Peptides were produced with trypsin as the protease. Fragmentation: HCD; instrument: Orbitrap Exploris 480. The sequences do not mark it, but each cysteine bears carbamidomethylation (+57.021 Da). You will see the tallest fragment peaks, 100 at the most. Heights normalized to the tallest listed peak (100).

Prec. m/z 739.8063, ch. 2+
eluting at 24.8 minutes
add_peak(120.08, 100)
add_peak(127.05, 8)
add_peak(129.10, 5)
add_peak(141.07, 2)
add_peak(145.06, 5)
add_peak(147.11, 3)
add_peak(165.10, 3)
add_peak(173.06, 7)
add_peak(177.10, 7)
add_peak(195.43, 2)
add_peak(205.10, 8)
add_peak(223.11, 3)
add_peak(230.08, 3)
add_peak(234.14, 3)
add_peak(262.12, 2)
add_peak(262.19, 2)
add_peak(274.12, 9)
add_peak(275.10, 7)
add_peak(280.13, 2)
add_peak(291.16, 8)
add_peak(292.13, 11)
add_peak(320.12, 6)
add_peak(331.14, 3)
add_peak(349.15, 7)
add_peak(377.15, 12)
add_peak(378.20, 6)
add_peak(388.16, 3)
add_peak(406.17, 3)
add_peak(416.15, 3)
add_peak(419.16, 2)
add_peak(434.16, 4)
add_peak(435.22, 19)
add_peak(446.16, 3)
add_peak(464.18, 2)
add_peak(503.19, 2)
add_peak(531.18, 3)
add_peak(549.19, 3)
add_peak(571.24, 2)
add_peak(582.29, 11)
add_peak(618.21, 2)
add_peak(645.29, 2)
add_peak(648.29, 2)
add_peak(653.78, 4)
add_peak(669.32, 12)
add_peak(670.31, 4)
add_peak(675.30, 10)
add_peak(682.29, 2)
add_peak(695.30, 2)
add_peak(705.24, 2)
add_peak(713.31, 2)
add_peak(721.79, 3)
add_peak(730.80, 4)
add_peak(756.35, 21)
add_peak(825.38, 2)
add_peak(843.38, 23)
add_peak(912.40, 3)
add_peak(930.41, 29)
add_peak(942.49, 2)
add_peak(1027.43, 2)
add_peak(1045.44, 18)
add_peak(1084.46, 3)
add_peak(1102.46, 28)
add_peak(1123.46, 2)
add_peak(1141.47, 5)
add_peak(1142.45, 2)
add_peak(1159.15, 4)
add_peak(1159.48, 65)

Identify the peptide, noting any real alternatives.
- N(deam)GFGGDSSSSFGSGSK - 0.99

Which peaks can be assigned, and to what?
120.08 = immonium F, 129.10 = y1-18, 145.06 = a2, 147.11 = y1, 173.06 = b2, 177.10 = int(GF-28), 205.10 = int(GF), 230.08 = int(GGD), 234.14 = y2, 262.12 = int(GFG), 291.16 = y3, 292.13 = a3, 320.12 = b3, 349.15 = a4, 377.15 = b4, 378.20 = y4, 416.15 = b5-18, 434.16 = b5, 435.22 = y5, 531.18 = b6-18, 549.19 = b6, 571.24 = y13-18^2, 582.29 = y6, 618.21 = b7-18, 653.78 = y14^2, 669.32 = y7, 682.29 = y15^2, 705.24 = b8-18, 730.80 = p-18^2, 756.35 = y8, 825.38 = y9-18, 843.38 = y9, 912.40 = y10-18, 930.41 = y10, 1027.43 = y11-18, 1045.44 = y11, 1084.46 = y12-18, 1102.46 = y12, 1141.47 = y13-18, 1142.45 = y13-17, 1159.48 = y13

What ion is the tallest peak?
The identity of the m/z 120.08 peak is immonium F: the immonium ion of phenylalanine.

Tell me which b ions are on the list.
b2, b3, b4, b5 and b6.

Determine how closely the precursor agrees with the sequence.
The calculated m/z comes out at 739.8051, for an error of +1.6 ppm.